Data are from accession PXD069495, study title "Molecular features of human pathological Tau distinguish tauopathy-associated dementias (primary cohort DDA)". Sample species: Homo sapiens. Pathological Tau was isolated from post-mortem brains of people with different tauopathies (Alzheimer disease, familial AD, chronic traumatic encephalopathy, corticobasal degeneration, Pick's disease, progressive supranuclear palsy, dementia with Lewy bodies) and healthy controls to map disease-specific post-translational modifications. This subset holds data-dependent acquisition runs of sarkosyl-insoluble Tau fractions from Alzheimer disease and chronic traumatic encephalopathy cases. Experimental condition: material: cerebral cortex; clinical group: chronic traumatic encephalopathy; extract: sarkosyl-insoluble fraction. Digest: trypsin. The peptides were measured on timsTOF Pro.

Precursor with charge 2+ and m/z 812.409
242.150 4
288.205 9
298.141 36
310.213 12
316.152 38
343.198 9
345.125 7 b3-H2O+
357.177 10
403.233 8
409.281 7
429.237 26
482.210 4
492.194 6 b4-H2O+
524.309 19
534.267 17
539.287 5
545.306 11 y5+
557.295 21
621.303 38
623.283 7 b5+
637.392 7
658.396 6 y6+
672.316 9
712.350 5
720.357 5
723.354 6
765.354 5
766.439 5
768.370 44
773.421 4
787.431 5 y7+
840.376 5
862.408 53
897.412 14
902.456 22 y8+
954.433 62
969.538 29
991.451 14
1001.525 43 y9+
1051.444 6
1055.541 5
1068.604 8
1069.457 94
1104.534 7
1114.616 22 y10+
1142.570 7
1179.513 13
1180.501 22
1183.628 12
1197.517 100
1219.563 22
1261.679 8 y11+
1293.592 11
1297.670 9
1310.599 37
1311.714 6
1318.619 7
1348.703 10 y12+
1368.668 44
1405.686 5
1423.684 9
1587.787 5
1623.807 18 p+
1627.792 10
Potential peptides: {"C(+71.04)TSFLVDELGVVDR": 0.90}
Mods: propionamide on C1; Monoisotopic mass: 1622.7974 Da; Bonds covered: 8 of 13; From protein: Mitofusin-2 (MFN2, O95140); Position in protein: 281-294; Taxon: Homo sapiens